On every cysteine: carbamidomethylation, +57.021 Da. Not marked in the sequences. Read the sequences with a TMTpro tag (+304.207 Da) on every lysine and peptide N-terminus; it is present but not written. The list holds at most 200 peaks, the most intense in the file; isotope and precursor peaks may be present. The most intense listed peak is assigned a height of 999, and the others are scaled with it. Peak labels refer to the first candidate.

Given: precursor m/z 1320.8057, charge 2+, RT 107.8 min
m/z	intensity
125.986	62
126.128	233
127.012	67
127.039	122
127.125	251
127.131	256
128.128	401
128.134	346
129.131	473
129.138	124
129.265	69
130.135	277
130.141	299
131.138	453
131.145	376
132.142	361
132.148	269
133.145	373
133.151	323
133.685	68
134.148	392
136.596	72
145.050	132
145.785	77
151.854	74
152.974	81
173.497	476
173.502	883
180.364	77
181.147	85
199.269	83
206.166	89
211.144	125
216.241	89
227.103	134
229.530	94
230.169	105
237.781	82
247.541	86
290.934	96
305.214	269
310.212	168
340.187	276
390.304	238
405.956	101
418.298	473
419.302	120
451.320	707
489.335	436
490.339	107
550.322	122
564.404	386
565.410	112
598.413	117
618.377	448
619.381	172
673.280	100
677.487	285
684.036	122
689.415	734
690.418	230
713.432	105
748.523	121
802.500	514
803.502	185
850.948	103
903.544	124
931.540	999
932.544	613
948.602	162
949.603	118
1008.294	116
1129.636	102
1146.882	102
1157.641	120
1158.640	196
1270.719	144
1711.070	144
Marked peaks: 451.320 -> y1 +K, 564.404 -> y2 +L, 677.487 -> y3 +I, 748.523 -> y4 +A, 948.602 -> y6 +AE, 418.298 -> b1 +L, 489.335 -> b2 +A, 618.377 -> b3 +E, 689.415 -> b4 +A, 802.500 -> b5 +L, 931.540 -> b6 +E, 1157.641 -> b8 +PE, 1270.719 -> b9 +L, 390.304 -> a1, 903.544 -> a6, 1129.636 -> a8, 211.144 -> internal LP, 227.103 -> internal EP, 310.212 -> internal PLV, 340.187 -> internal LEP, 550.322 -> internal PELPL, 305.214 -> cleaved tag, 126.128 -> tag reporter, 127.125 -> tag reporter, 127.131 -> tag reporter, 128.128 -> tag reporter, 128.134 -> tag reporter, 129.131 -> tag reporter, 129.138 -> tag reporter, 130.135 -> tag reporter, 130.141 -> tag reporter, 131.138 -> tag reporter, 131.145 -> tag reporter, 132.142 -> tag reporter, 132.148 -> tag reporter, 133.145 -> tag reporter, 133.151 -> tag reporter, 134.148 -> tag reporter, 419.302 -> b1+i, 490.339 -> b2+i, 565.410 -> y2+i, 619.381 -> b3+i, 690.418 -> b4+i, 803.502 -> b5+i, 932.544 -> b6+i, 949.603 -> y6+i
Peptide call: LAEALEPELPLVLAEAILK
Estimated probability: 0.99
Mods: only the fixed ones; Chemical formula: C111[13C]14H212N22[15N]4O34; Theoretical neutral mass: 2639.6010 Da; Intensity explained: 77%; Bonds covered: 13 of 18; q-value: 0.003; Stretches of unproven order: P7-E8, P10-L13, A14-E15

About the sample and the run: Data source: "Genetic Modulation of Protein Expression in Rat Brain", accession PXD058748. organism=Rattus norvegicus. Sample conditions: material: whole brain. The proteins were cleaved with trypsin. Setup: Orbitrap Fusion, HCD.